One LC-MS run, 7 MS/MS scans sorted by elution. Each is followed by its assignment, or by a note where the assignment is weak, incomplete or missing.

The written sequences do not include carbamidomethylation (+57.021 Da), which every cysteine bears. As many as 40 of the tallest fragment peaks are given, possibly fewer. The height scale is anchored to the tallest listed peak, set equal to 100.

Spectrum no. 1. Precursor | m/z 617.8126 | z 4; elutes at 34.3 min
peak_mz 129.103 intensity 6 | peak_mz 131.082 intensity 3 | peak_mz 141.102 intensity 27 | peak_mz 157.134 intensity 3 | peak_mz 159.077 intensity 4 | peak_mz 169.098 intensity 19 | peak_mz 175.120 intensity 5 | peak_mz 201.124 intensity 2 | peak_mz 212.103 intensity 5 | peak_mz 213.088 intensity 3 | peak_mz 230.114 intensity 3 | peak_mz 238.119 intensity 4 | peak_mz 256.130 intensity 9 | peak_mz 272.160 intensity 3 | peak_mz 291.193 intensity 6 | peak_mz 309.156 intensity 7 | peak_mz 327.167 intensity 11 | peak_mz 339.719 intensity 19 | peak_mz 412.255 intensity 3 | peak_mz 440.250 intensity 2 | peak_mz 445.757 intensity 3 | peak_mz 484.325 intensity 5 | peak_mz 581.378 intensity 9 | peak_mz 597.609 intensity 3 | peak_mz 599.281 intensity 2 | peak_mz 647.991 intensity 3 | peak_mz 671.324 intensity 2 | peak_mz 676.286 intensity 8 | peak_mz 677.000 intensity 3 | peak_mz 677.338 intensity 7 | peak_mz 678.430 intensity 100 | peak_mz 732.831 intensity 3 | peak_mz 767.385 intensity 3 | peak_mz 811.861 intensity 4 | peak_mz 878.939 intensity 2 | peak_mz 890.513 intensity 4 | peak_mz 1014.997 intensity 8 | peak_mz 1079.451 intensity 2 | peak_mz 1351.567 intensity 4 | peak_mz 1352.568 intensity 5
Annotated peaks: y1 +R = 175.120 | y4 +PVL = 484.325 | y5 +P = 581.378 | y5^2 = 291.193 | y6 +P = 678.430 | y6^2 = 339.719 | y8 +PD = 890.513 | y8^2 = 445.757 | y16^2 = 878.939 | y18^3 +GQ = 647.991 | y19^2 +S = 1014.997 | y19^3 = 677.000 | y22^3 +SAI = 767.385 | b2 +PA = 169.098 | b3 +S = 256.130 | b4 +A = 327.167 | b5 +I = 440.250 | b18^3 = 597.609 | b3-H2O = 238.119 | b4-H2O = 309.156 | a2 = 141.102 | a5 = 412.255 | int. AS-CO = 131.082 | int. AS = 159.077 | int. IS = 201.124 | int. ASA-H2O = 212.103 | int. PD = 213.088 | int. ASA = 230.114 | int. SAI = 272.160 | y19^3 13C = 677.338
Proposed peptide: PASAISGQNN[+0.9840]NHSGNKPDPPPVLR
Probability: 0.20
Other possibilities: PASAISGQNNN[+0.9840]HSGNKPDPPPVLR (confidence 0.20); PASAISGQN[+0.9840]NNHSGNKPDPPPVLR (confidence 0.20); PASAISGQNNNHSGN[+0.9840]KPDPPPVLR (confidence 0.20)
Positional isomers that this scan does not fully resolve.

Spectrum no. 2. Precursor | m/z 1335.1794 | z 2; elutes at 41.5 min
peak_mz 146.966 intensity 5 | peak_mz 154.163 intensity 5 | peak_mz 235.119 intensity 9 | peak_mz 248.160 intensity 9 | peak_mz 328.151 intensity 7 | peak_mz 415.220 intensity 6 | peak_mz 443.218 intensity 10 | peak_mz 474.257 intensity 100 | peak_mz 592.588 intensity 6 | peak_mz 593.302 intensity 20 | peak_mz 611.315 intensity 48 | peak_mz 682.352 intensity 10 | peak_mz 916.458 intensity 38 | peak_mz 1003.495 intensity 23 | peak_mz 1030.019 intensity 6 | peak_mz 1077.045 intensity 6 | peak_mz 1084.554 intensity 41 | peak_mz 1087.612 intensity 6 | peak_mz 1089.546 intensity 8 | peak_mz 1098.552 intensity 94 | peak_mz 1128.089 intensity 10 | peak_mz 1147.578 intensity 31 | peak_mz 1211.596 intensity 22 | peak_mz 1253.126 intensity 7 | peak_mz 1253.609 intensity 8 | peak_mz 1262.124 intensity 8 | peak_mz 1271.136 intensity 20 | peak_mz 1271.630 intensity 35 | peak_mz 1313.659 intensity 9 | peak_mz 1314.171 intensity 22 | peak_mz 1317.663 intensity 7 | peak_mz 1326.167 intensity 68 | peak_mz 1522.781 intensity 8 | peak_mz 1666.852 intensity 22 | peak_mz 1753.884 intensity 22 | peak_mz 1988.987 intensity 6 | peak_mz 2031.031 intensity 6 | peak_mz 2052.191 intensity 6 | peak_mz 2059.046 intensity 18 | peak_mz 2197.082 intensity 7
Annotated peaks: y2 +TK = 248.160 | y4 +PE = 474.257 | y5 +H = 611.315 | y6 +A = 682.352 | y8 +PH = 916.458 | y9 +S = 1003.495 | y11 +AH = 1211.596 | y14 +PLT = 1522.781 | y21^2 = 1128.089 | b11 = 1147.578 | b16 = 1666.852 | b17 +S = 1753.884 | b20 +PHA = 2059.046 | b20^2 = 1030.019 | b21^2 +H = 1098.552 | b24^2 +PET = 1262.124 | y5-H2O = 593.302 | b21-H2O^2 = 1089.546 | b24-H2O^2 = 1253.126 | b24-NH3^2 = 1253.609 | a20 = 2031.031 | prec-H2O^2 = 1326.167 | int. PH = 235.119 | int. PET = 328.151 | int. PHAH = 443.218
Proposed peptide: VGEEALFTSGRPLTAHSPHAHPETK
Probability: 0.90
Other possibilities: none

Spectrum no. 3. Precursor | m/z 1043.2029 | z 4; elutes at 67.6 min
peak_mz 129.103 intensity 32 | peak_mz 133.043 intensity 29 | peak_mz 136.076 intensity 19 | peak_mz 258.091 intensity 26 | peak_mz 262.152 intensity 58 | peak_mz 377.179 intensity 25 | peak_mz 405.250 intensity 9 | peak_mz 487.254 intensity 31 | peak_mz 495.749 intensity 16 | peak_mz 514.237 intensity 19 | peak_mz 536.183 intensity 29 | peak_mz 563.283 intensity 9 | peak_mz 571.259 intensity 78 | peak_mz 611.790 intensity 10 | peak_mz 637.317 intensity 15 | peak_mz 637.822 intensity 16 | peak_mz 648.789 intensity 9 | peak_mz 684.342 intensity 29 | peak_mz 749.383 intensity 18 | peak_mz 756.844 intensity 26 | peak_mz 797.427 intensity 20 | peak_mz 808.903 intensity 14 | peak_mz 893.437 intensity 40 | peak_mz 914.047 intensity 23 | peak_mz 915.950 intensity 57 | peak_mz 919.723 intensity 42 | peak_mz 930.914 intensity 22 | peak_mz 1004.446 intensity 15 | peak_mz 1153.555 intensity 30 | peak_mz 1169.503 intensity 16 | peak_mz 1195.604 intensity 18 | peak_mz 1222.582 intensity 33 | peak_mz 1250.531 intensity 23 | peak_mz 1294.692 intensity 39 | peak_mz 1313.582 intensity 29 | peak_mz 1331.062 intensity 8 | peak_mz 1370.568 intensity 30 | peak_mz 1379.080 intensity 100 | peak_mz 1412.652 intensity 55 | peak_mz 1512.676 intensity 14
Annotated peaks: y2 +SR = 262.152 | y3 +D = 377.179 | y4 +H = 514.237 | y5 +G = 571.259 | y6 +I = 684.342 | y7 +L = 797.427 | y21^2 = 1250.531 | y23^2 +PC = 1379.080 | y23^3 = 919.723 | b3 +KYI = 405.250 | b6 +QTD = 749.383 | b8 +SG = 893.437 | b9^2 +P = 495.749 | b10 +Y = 1153.555 | b11 +C = 1313.582 | b12 +V = 1412.652 | y23-NH3^2 = 1370.568 | b11-NH3^2 = 648.789 | int. PC = 258.091 | int. PCYD = 536.183 | imm C(cam) = 133.043 | imm Y = 136.076
Proposed peptide: KYIQTDSGPYCVPCYDNTFANTCAECQQLIGHDSR picked at isotope +1
Probability: 0.80
Other possibilities: none

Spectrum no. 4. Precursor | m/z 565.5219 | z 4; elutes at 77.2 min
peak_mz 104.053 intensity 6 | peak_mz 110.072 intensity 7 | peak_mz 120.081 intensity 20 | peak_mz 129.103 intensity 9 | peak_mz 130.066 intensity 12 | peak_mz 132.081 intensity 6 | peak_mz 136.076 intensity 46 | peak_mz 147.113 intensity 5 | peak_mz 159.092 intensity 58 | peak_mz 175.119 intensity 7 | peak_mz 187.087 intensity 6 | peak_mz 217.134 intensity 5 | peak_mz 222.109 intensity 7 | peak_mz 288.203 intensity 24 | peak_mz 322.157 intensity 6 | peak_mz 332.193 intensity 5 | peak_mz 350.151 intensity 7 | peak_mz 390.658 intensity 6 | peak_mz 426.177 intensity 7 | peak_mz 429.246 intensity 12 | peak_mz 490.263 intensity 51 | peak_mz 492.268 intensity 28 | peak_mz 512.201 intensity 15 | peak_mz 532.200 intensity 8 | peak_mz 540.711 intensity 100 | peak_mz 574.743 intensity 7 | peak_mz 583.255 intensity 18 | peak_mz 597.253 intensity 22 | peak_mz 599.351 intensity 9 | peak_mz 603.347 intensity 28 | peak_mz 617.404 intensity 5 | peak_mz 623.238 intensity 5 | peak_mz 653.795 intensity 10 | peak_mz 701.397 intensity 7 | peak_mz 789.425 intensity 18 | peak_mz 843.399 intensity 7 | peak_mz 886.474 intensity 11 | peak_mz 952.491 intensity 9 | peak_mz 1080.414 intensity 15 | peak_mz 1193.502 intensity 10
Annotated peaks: y1 +K = 147.113 | y3 +NA = 332.193 | y5 +GT = 490.263 | y6 +I = 603.347 | y7 +W = 789.425 | y8 +Y = 952.491 | b6^2 = 390.658 | b8^2 +EN = 512.201 | b9 +G = 1080.414 | b9^2 = 540.711 | b10 +I = 1193.502 | b10^2 = 597.253 | b11^2 +I = 653.795 | y1-H2O = 129.103 | b9-NH3^2 = 532.200 | int. YW-CO = 322.157 | int. YW = 350.151 | imm H = 110.072 | imm F = 120.081 | imm Y = 136.076 | imm W = 159.092
Proposed peptide: HQHDFDENGIIYWIGTNAK picked at isotope +1
Probability: 0.90
Other possibilities: none

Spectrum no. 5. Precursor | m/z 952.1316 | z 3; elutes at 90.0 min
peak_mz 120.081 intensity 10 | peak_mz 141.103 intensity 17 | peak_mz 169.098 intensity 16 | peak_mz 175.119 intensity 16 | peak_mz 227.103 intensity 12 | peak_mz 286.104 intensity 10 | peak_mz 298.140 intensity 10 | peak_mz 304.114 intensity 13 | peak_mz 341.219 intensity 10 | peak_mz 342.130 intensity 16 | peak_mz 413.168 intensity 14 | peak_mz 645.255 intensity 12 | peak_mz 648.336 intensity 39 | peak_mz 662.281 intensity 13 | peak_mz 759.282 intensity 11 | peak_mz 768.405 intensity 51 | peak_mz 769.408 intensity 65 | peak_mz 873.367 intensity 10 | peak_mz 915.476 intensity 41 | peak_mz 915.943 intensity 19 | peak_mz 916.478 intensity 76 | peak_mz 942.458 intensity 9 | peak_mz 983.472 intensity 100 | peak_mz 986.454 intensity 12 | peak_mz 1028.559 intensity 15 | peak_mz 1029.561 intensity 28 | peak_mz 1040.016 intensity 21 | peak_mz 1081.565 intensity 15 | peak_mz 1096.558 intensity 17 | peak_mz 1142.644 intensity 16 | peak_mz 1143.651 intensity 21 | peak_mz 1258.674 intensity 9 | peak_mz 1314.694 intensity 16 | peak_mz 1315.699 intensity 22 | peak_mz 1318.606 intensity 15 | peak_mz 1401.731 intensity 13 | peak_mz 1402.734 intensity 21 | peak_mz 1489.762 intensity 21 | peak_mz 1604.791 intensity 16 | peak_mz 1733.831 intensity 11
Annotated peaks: y5 = 648.336 | y16^2 = 983.472 | y17^2 +I = 1040.016 | y18^2 +L = 1096.558 | b3 +SSE = 304.114 | b6 +MNI = 662.281 | b3-H2O = 286.104 | b6-NH3 = 645.255 | int. NIL = 341.219 | imm F = 120.081
Proposed peptide: SSEMNILIPQDGDYREFPIPEQFK picked at isotope +1
Probability: 0.60
Other possibilities: none

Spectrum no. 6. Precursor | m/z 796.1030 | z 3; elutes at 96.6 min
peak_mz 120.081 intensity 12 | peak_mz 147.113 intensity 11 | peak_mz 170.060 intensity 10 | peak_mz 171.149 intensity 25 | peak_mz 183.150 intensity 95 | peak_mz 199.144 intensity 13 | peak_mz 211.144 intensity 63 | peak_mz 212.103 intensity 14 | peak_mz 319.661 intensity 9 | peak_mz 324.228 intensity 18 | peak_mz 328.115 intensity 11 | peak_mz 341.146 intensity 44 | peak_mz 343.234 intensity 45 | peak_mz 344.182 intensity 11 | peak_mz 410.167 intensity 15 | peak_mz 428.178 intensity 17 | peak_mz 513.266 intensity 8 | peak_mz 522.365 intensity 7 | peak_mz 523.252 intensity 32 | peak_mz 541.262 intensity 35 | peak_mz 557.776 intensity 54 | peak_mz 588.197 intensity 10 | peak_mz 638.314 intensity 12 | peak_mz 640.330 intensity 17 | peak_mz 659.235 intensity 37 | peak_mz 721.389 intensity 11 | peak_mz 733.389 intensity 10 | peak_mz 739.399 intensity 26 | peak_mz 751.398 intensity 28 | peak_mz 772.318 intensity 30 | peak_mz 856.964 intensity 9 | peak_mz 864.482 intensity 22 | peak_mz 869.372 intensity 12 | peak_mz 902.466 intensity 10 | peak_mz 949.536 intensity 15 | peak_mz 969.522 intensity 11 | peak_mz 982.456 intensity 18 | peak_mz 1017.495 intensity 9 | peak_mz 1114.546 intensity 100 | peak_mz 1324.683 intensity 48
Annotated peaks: y1 +K = 147.113 | y3 +PV = 343.234 | y8 = 902.466 | y9 +D = 1017.495 | y10 +P = 1114.546 | y10^2 = 557.776 | y12 +PI = 1324.683 | b2 +VV = 199.144 | b7 = 739.399 | b9 +PI = 949.536 | b7-H2O = 721.389 | a2 = 171.149 | int. IPI = 324.228 | int. PDD = 328.115 | int. PNE = 341.146 | int. PNES = 428.178 | int. PNESI = 541.262 | int. PDDME = 588.197 | int. PNESIP = 638.314 | int. PDDMEA = 659.235
Proposed peptide: VVPNESIPIIPIPDDMEAIPVK
Probability: 0.90
Other possibilities: none

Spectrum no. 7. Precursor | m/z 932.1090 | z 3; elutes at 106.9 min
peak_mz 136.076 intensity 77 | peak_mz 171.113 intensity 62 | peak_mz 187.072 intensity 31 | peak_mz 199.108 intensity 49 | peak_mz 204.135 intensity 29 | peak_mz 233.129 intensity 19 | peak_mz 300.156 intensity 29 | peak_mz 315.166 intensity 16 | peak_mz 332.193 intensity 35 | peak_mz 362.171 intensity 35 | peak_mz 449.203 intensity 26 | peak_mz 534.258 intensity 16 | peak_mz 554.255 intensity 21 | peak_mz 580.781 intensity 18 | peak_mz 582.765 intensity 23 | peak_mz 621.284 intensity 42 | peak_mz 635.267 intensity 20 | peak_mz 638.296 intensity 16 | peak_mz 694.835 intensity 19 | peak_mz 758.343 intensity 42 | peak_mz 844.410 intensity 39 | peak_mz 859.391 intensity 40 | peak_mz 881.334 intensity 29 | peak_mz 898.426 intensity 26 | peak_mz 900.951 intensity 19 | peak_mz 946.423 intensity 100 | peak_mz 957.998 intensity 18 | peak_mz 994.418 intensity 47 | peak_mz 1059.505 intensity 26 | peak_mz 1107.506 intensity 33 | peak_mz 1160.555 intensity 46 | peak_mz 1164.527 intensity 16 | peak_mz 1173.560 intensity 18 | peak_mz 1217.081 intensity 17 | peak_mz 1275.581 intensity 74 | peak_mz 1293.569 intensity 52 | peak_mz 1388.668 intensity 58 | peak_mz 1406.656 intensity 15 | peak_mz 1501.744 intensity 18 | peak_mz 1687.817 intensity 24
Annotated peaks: y2 +GK = 204.135 | y3 +Q = 332.193 | y6 +SSD = 621.284 | y7 +H = 758.343 | y8 +T = 859.391 | y9 +S = 946.423 | y10 +L = 1059.505 | y11 +T = 1160.555 | y11^2 = 580.781 | y12 +D = 1275.581 | y12^2 = 638.296 | y13 +L = 1388.668 | y13^2 = 694.835 | y14 +I = 1501.744 | y16 +GE = 1687.817 | y16^2 = 844.410 | y17^2 +L = 900.951 | y22^2 = 1173.560 | y23^2 +S = 1217.081 | y25^3 +PY = 898.426 | b2 +TP = 199.108 | b3 +Y = 362.171 | b4 +S = 449.203 | b6 +GE = 635.267 | b8 +MD = 881.334 | b9 +L = 994.418 | b10 +L = 1107.506 | b11 +G = 1164.527 | b12 +E = 1293.569 | b13 +I = 1406.656 | y3-NH3 = 315.166 | a2 = 171.113 | int. GE = 187.072 | int. LGE = 300.156 | imm Y = 136.076
Proposed peptide: TPYSGEMDLLGEILDTLSTHSSDQGK
Probability: 0.75
Other possibilities: PTYSGEMDLLGEILDTLSTHSSDQGK (confidence 0.25)
The order of two neighbouring residues is in doubt.

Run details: The sample is from Homo sapiens. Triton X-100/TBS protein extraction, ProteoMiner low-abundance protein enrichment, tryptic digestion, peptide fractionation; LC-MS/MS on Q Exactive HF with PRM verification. Recorded for this sample: material: kidney tissue; method: LC-MS/MS, Q Exactive HF. Protease: trypsin. Fragmentation: HCD.